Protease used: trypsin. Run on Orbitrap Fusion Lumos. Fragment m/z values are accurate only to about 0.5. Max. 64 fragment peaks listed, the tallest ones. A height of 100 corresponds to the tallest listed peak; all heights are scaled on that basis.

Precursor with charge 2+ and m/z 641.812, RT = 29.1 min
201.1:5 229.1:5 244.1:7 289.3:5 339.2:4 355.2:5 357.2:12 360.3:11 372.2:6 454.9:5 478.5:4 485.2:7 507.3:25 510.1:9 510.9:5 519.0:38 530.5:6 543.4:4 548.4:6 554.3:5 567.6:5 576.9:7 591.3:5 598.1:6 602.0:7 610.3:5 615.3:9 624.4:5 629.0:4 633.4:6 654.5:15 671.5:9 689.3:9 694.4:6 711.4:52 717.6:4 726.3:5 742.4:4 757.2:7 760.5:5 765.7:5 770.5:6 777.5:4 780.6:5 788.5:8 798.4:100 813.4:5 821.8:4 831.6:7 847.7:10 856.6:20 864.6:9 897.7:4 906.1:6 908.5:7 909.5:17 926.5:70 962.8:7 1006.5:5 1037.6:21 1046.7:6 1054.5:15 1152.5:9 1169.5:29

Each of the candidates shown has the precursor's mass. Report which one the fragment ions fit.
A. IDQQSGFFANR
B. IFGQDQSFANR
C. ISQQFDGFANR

A fits best.

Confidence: near certain, 99%
Interpreted peaks: {"289.3": "y2", "360.3": "y3", "507.3": "y4", "654.5": "y5", "711.4": "y6", "798.4": "y7", "926.5": "y8", "1054.5": "y9", "1169.5": "y10", "229.1": "b2", "357.2": "b3", "485.2": "b4", "694.4": "y6-NH3", "908.5": "y8-H2O", "909.5": "y8-NH3", "1037.6": "y9-NH3", "519.0": "y9-H2O++", "1152.5": "y10-NH3", "339.2": "b3-H2O", "554.3": "b5-H2O", "201.1": "a2"}